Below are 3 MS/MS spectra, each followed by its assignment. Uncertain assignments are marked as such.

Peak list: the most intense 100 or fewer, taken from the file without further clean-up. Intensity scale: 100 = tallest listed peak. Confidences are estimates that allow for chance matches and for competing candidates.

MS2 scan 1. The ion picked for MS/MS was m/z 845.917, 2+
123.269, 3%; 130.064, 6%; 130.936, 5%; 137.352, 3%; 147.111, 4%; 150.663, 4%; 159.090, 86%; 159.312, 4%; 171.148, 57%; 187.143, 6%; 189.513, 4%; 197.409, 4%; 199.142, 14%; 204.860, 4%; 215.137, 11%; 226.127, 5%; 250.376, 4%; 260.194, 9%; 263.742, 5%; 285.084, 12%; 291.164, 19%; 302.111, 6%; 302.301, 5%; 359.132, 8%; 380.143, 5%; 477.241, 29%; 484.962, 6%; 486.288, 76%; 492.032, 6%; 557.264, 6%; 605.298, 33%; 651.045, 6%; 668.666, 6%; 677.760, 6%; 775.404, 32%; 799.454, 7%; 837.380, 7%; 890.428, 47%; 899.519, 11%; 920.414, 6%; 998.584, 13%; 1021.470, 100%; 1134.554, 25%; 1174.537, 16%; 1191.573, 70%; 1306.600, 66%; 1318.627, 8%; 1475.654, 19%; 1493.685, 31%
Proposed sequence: VVWDGLMDAVQWSGK (prob. 99%)
Interpreted peaks: 147.111 -> y1 | 159.090 -> immonium W | 171.148 -> a2 | 199.142 -> b2 | 291.164 -> y3 | 302.111 -> internal WD | 359.132 -> internal WDG | 477.241 -> y4 | 557.264 -> b5 | 605.298 -> y5 | 775.404 -> y7 | 890.428 -> y8 | 1021.470 -> y9 | 1134.554 -> y10 | 1174.537 -> y11-NH3 | 1191.573 -> y11 | 1306.600 -> y12 | 1475.654 -> y13-NH3

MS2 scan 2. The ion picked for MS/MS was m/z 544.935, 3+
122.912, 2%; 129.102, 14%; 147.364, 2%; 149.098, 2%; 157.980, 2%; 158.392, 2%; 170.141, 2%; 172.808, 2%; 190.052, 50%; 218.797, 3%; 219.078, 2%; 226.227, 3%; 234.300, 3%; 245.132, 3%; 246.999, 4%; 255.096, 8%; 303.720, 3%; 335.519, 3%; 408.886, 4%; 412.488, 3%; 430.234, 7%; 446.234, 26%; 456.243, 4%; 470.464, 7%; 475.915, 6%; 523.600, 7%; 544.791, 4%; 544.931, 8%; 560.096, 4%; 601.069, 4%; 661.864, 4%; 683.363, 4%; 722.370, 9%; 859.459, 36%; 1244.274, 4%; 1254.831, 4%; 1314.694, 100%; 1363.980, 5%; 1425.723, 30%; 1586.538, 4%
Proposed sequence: (ac)-M(ox)EPTEKPSTKPSSR (prob. 90%)
Interpreted peaks: 190.052 -> b1 | 255.096 -> b2-CH4SO | 430.234 -> y8^2 | 446.234 -> y4 | 456.243 -> internal PTEK | 523.600 -> precursor-CH4SO^3 | 544.931 -> precursor^3 | 722.370 -> y13^2 | 859.459 -> y8 | 1314.694 -> y12 | 1425.723 -> y13-H2O

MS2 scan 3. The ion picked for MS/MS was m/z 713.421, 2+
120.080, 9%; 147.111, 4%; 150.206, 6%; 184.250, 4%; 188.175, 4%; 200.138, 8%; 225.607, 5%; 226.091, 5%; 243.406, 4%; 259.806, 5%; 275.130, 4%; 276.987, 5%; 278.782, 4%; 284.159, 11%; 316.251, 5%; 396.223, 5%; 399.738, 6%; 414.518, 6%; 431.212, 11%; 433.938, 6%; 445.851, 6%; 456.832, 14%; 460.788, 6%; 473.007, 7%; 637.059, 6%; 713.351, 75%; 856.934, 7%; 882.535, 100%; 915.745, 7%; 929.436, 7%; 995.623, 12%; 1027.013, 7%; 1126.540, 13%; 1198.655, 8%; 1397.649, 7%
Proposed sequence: STIELPLVQAGLGK (prob. 60%); or something else (prob. 40%)
Interpreted peaks: 147.111 -> y1 | 284.159 -> b3-H2O | 431.212 -> b4 | 882.535 -> y9 | 995.623 -> y10

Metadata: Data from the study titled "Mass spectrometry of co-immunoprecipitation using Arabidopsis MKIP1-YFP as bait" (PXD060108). Sample species: Arabidopsis thaliana. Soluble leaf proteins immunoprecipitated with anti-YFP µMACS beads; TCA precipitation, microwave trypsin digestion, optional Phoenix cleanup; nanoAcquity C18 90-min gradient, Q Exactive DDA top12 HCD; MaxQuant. Proteolysis: trypsin. Data acquired on Q Exactive. Charge deconvolution was applied to those fragments whose charge was readable.